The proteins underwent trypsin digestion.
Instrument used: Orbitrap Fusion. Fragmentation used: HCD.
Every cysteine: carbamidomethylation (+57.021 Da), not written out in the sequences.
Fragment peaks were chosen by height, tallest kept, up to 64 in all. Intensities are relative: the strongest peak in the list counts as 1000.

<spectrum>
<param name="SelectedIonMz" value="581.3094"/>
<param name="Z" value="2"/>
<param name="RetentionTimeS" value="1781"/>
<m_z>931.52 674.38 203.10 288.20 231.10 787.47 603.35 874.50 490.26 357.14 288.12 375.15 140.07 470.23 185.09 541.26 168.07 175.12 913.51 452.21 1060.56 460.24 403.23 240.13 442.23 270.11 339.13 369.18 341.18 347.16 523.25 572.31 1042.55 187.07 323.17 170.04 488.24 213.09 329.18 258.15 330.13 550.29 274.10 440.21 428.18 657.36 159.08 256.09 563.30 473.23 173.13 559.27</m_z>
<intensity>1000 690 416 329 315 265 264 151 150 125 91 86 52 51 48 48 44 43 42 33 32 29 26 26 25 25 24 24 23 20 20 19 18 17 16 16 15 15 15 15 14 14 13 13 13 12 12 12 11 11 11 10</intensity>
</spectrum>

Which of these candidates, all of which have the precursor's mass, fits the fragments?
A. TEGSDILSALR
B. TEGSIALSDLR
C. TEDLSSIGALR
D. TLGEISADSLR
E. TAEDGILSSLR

B, that is, TEGSIALSDLR.

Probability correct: 99%
Fragment assignments:
159.08 → internal-EG-CO
175.12 → y1
187.07 → internal-EG
203.10 → a2
213.09 → b2-H2O
231.10 → b2
240.13 → internal-GSI-H2O
256.09 → internal-EGS-H2O
258.15 → internal-GSI
270.11 → b3-H2O
274.10 → internal-EGS
288.12 → b3
288.20 → y2
329.18 → y6-NH3 2+
347.16 → a4
357.14 → b4-H2O
375.15 → b4
403.23 → y3
460.24 → a5
470.23 → b5-H2O
473.23 → y4-NH3
488.24 → b5
490.26 → y4
541.26 → b6-H2O
559.27 → b6
572.31 → parent-H2O 2+
603.35 → y5
657.36 → y6-NH3
674.38 → y6
787.47 → y7
874.50 → y8
913.51 → y9-H2O
931.52 → y9
1042.55 → y10-H2O
1060.56 → y10